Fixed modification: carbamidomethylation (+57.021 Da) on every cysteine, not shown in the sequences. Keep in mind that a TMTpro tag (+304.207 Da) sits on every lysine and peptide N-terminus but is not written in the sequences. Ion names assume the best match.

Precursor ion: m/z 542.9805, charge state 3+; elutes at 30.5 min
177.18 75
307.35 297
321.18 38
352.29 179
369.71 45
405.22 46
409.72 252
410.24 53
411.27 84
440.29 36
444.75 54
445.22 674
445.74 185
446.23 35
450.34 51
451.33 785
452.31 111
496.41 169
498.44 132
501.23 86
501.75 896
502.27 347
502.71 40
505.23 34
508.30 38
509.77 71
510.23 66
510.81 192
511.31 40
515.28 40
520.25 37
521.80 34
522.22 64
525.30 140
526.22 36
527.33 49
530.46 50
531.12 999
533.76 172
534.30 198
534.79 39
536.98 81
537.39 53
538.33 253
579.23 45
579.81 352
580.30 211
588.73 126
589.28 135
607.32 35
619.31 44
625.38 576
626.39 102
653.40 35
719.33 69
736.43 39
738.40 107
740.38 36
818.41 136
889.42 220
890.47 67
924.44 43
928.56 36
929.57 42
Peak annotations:
- 451.33: y1 +K
- 538.33: y2 +S
- 625.38: y3 +S
- 738.40: y4 +I
- 369.71: y4^2+
- 405.22: y5^2+ +A
- 719.33: b4
- 818.41: b5 +V
- 409.72: b5^2+
- 889.42: b6 +A
- 445.22: b6^2+
- 501.75: b7^2+ +I
- 589.28: b9^2+ +SS
- 607.32: y3-H2O
- 579.81: b9-H2O^2+
- 452.31: y1 isotope
- 626.39: y3 isotope
- 890.47: b6 isotope
First choice: GNDQVAISSK
Certainty: 99%
Could also be: nothing close
PTMs: only the fixed ones
Molecular formula: C57[13C]14H121N15[15N]4O23
Intensity explained: 50%
Protein's organism: Homo sapiens
Neutral mass: 1625.920 Da

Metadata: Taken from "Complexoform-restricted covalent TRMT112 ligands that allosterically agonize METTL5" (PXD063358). The sample is from Homo sapiens. The sample: strain: Ramos; material: cells; extract: streptavidin enrichment of probe-labelled proteins (protein-directed ABPP); method: TMT multiplex, MS3, Orbitrap; multiplexed conditions: DMSO or competitors FWG-1A, FWG-1B, FWG-2A, FWG-2B (50 µM, 3 h) followed by alkyne probes FWG-3A, FWG-3B, FWG-4A, FWG-4B (10 µM, 1 h); fraction: 06. Enzyme: trypsin. Spectra were acquired by CID fragmentation. Expect fragment mass errors of up to 0.5 m/z.